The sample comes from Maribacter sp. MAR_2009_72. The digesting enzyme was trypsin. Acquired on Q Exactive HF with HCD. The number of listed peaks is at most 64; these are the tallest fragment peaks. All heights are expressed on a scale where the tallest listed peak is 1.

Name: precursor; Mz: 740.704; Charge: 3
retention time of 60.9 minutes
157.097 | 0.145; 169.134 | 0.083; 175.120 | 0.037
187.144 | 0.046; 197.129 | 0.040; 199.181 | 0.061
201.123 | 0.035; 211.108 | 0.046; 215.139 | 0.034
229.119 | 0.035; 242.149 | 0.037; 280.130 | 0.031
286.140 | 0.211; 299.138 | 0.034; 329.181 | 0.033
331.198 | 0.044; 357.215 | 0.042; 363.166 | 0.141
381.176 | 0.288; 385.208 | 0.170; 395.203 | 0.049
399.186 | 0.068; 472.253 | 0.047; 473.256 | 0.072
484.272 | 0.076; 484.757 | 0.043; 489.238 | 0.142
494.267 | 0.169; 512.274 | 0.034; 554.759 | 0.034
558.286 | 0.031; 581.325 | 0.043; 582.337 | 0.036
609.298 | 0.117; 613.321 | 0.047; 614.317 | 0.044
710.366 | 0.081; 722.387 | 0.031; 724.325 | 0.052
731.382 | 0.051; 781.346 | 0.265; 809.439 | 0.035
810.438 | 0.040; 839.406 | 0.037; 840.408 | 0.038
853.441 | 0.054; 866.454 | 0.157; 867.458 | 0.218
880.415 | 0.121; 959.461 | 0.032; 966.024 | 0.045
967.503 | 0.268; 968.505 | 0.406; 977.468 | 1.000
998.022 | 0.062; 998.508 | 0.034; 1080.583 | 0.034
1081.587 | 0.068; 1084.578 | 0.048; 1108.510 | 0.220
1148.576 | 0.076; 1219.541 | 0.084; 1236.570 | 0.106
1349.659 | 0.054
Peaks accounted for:
m/z 175.12: y_1 +R
m/z 395.20: y_3 +YG
m/z 494.27: y_4 +V
m/z 609.30: y_5 +D
m/z 724.33: y_6 +D
m/z 781.35: y_7 +G
m/z 880.42: y_8 +V
m/z 977.47: y_9 +P
m/z 489.24: y_9²⁺
m/z 1108.51: y_10 +M
m/z 554.76: y_10²⁺
m/z 1236.57: y_11 +Q
m/z 1349.66: y_12 +I
m/z 157.10: b_2 +GV
m/z 286.14: b_3 +E
m/z 385.21: b_4 +V
m/z 484.27: b_5 +V
m/z 959.46: y_9-H2O
m/z 1219.54: y_11-NH3
m/z 853.44: b_10-H2O
m/z 357.22: a_4
m/z 169.13: int(PV-CO)
m/z 197.13: int(PV)
m/z 201.12: int(VE-CO)
m/z 211.11: int(VE-H2O)
m/z 229.12: int(VE)
m/z 242.15: int(IQ)
m/z 329.18: int(VATG)
Best hit: GVEVVATGSAIQMPVGDDVYGR
How sure: firm
Modifications: none
Calculated mass: 2219.0892 Da
Share of listed intensity explained: 55%
Bonds covered: 15 of 21
Order not fixed by the main ion series: G1-V2, A6-A10, Y20-G21